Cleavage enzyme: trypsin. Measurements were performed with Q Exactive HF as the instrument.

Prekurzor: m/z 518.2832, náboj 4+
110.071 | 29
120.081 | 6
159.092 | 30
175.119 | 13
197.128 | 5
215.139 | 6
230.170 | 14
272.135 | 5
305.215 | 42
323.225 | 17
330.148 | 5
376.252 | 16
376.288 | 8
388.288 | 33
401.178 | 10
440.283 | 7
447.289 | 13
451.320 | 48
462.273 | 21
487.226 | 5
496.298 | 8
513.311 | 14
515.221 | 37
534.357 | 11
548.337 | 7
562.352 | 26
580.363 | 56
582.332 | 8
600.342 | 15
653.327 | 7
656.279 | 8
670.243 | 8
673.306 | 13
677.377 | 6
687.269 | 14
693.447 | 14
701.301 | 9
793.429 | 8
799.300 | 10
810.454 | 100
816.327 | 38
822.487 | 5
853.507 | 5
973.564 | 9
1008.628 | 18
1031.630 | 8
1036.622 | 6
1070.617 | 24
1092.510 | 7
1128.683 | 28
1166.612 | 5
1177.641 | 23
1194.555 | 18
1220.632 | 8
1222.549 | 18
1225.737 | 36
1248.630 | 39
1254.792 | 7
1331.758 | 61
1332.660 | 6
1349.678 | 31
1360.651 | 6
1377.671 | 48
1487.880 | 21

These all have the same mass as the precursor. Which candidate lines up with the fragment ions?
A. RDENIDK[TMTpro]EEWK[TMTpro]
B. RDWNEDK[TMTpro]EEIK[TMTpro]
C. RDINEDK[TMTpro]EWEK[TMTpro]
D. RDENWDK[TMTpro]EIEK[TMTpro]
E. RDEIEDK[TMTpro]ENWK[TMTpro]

Result: D, RDENWDK[TMTpro]EIEK[TMTpro]. b and y ions with a match: 5 for A, 10 for B, 4 for C, 12 for D and 4 for E.

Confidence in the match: very strong
Ions assigned: imm(W) 159.092, b2 272.135, intact tag 305.215, b3 401.178, y1 451.320, a4 487.226, b4 515.221, y2-H2O 562.352, y2 580.363, a5 673.306, int(DK[TMTpro]E) 677.377, y3 693.447, b5 701.301, b6-NH3 799.300, b6 816.327, y4 822.487, a7 1220.632, b7 1248.630, y5 1254.792, a8 1349.678, b8-NH3 1360.651, b8 1377.671